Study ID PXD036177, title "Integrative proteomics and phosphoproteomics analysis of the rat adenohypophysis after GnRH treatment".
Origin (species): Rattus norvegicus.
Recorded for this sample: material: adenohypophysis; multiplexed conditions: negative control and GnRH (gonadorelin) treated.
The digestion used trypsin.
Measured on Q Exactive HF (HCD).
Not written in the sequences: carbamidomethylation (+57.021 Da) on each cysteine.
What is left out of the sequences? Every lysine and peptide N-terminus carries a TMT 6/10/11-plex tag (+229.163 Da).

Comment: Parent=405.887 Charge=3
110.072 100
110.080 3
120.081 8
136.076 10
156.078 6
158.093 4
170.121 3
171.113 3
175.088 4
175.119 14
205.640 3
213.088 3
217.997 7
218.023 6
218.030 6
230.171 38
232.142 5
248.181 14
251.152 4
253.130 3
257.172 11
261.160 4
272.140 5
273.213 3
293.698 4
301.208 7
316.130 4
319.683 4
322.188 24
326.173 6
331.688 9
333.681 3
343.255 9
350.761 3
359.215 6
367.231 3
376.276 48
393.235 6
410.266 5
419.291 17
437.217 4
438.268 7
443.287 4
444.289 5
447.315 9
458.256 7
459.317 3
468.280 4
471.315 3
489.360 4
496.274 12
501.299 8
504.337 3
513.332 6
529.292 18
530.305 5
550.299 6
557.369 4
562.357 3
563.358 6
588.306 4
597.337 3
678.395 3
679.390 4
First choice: NGGAHLDFR (prob. 0.99)
PTMs: only the fixed ones
Molecular formula: C50[13C]4H83N16[15N]O15
Backbone bonds with an ion: 6 of 8
Precursor neutral mass: 1214.639 Da
Annotated peaks: Imm-H at 110.072; Imm-F at 120.081; y1-NH3 at 158.093; y1 at 175.119; cleaved tag at 230.171; y2 at 322.188; b5^2 at 333.681; y3 at 437.217; b3 at 458.256; a4 at 501.299; b4 at 529.292; y4 at 550.299